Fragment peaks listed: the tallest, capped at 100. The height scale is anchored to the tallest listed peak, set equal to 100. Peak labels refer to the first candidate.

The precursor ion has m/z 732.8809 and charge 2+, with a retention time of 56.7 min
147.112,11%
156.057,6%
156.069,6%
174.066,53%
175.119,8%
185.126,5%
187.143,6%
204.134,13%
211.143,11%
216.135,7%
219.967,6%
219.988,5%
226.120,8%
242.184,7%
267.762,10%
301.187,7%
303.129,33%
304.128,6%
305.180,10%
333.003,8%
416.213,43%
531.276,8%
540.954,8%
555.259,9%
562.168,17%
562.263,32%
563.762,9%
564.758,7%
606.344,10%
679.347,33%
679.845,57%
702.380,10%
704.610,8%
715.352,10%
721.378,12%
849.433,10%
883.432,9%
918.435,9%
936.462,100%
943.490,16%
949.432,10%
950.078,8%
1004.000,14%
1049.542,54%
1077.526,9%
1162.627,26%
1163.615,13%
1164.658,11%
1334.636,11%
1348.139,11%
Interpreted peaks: 147.112 y1, 204.134 y2, 303.129 b3, 305.180 y3, 416.213 b4, 606.344 y6, 849.433 y8, 936.462 y9, 1049.542 y10, 1162.627 y11
Peptide matches:
1. SSQLLSQDTSLTGK | 0.99
Modified residues: none
Elemental formula: C60H105N17O25
Monoisotopic mass: 1463.7468 Da
Precursor error: +0.3 ppm
Explained intensity: 38%
Bond coverage: 8 of 13
Taxon: Homo sapiens
Observed mass: 1463.747 Da
Stretches of unproven order: S1-Q3, Q7-D8, T9-L11

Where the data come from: The sample was obtained from Homo sapiens. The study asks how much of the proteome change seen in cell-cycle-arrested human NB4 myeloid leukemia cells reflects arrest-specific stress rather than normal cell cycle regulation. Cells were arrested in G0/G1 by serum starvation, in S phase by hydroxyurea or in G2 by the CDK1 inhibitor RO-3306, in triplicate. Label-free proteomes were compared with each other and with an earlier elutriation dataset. Sample conditions: strain: NB4; material: cells; medium: RPMI-1640; method: label-free nanoLC-MS/MS, Q Exactive, Top10 HCD. The protease used was trypsin. MS/MS fragmentation: HCD.